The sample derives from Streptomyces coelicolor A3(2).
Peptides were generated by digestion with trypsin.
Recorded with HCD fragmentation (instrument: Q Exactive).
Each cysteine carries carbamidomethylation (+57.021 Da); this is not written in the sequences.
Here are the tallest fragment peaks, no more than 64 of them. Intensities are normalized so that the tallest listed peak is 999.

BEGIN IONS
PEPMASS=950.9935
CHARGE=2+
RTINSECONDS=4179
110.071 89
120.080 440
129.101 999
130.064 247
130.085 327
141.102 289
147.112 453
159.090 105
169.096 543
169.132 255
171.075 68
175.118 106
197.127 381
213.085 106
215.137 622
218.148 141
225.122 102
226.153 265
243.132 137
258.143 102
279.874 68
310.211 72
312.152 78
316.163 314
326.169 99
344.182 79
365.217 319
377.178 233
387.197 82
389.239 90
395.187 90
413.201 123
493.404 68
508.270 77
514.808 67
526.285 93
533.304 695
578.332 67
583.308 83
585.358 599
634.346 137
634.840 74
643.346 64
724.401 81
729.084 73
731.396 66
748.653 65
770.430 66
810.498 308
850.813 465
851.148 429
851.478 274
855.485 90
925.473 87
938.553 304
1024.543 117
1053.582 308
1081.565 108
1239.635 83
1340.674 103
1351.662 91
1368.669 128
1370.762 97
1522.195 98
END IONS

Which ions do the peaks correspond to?
ion	m/z
y1	147.112
y2	218.148
y3	365.217
y5	533.304
y6	634.346
y13++	731.396
b9	925.473
b10	1024.543
b11	1081.565
b13	1368.669
y1-H2O	129.101
y1-NH3	130.085
b13-NH3	1351.662
PDV internal	312.152
PAF internal	316.163
PAFA internal	387.197
immonium F	120.080
immonium W	159.090

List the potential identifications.
1. GAPDVLRSEVGWTPAFAK (99%)